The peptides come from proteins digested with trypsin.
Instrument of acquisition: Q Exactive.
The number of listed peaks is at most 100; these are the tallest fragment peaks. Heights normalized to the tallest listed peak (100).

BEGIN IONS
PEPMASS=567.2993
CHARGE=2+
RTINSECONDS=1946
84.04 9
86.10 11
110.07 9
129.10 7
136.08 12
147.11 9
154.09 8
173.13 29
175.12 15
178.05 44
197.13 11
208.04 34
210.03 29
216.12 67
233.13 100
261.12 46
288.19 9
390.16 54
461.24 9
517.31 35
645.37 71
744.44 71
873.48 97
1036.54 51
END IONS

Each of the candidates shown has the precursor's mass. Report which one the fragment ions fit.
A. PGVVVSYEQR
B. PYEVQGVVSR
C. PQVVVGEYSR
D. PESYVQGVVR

The peptide is PYEVQGVVSR (B). Matched b and y ions per candidate: 2 for A, 8 for B, 2 for C and 2 for D.

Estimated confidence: very high, 99%
Identified fragments: y1 at 175.12; y5 at 517.31; y6 at 645.37; y7 at 744.44; y8 at 873.48; y9 at 1036.54; b2 at 261.12; b3 at 390.16; a2 at 233.13; E-H2O immonium at 84.04; Y immonium at 136.08